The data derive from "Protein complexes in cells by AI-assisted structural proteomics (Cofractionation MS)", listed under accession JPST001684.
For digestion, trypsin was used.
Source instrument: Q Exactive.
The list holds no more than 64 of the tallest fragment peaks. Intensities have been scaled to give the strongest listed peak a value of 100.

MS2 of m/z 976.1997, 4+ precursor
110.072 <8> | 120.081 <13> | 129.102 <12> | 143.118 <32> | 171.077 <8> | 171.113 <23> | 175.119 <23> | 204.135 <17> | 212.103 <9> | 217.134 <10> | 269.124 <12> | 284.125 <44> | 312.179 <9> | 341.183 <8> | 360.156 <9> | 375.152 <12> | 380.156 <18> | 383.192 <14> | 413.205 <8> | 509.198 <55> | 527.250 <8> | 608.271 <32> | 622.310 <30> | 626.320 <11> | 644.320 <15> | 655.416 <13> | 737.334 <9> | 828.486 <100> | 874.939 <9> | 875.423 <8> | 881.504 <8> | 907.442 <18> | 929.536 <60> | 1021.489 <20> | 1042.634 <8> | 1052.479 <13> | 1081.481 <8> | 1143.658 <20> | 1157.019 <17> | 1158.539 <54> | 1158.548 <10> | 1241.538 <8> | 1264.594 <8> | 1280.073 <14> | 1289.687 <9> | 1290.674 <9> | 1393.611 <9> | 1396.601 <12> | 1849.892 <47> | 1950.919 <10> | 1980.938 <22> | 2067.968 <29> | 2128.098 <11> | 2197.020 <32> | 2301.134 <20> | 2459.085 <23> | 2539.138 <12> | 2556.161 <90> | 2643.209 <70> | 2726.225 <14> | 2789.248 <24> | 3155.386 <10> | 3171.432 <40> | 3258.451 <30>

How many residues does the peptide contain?
The peptide is 35 residues long.

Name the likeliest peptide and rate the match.
GLSTADVSPNGIM[+15.9949]SPFDESMTSLNLYHNGIDFYHR
Assignment confidence: 98%

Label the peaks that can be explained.
2556.161 is y21; 2643.209 is y22; 1849.892 is y15; 3171.432 is y27; 143.118 is a2; 2197.020 is y18; 622.310 is y4; 3258.451 is y28; 2067.968 is y17; 175.119 is y1; 171.113 is b2; 2459.085 is y20; 1980.938 is y16; 1021.489 is y8; 907.442 is y7; 644.320 is b7; 2726.225 is b26-H2O; 120.081 is imm F; 375.152 is int. STAD; 2539.138 is y21-NH3; 269.124 is int. PNG; 626.320 is b7-H2O; 1158.548 is y9; 874.939 is y14^2; 360.156 is int. PFD; 212.103 is int. PN; 737.334 is y5; 312.179 is y2; 110.072 is imm H; 527.250 is b6-H2O; 341.183 is b4-H2O

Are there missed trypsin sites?
None present.

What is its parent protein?
Aryl-phospho-beta-D-glucosidase BglH (bglH, P40740), residues 33 to 67.